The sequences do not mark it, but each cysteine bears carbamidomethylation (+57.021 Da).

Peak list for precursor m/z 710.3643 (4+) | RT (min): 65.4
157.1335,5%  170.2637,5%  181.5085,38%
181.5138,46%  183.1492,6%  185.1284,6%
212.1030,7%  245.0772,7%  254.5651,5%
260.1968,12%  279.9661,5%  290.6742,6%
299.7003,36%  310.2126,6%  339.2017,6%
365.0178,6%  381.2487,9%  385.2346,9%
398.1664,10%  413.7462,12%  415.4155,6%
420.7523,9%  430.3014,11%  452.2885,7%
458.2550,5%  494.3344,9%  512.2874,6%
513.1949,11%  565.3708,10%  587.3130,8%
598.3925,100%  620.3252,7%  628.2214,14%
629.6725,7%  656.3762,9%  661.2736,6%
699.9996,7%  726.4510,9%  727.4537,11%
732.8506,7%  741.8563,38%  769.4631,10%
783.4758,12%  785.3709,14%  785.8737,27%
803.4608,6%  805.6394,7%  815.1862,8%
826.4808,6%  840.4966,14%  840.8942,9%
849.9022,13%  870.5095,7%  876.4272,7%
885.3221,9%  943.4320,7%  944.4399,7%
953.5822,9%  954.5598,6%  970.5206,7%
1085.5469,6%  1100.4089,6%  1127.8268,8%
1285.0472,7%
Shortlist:
#1 LAPLVAAFGLGMQSPGGGEDDEQPAGLLK, probability 0.99
Modified residues: none; Elemental formula: C125H200N32O41S; Error: +0.4 ppm; Intensity explained: 51%; Bonds covered: 14 of 28; Protein match: ADP-ribosylglycohydrolase (CHLRE_03g196950v5, A0A2K3DYP4); Location: 269-297; Organism: Chlamydomonas reinhardtii; Observed mass: 2837.428 Da; Order not fixed by the main ion series: L1-A2, P3-V5, A7-F8, G11-Q13, P15-E19, D21-E22, P24-A25, G26-L27, L28-K29
Fragment ions: 157.13 [a2]; 185.13 [b2]; 212.10 [int(PGG)]; 245.08 [int(ED)]; 260.20 [y2]; 299.70 [y6++]; 310.21 [int(PLV)]; 339.20 [int(PAGL)]; 381.25 [int(APLV)]; 398.17 [int(PGGGE)]; 430.30 [y4]; 452.29 [int(PLVAA)]; 494.33 [b5]; 513.19 [int(PGGGED)]; 565.37 [b6]; 598.39 [y6]; 726.45 [y7]; 732.85 [y15-H2O++]; 741.86 [y15++]; 783.48 [b8]; 785.37 [y16++]; 840.50 [b9]; 840.89 [y17-NH3++]; 943.43 [y19++]; 953.58 [b10]; 970.52 [y9]; 1085.55 [y10]

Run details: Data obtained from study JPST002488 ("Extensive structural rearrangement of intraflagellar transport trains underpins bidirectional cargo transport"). The specimen is from Chlamydomonas reinhardtii. The proteins had been digested by trypsin. Analysis was carried out on Orbitrap Eclipse.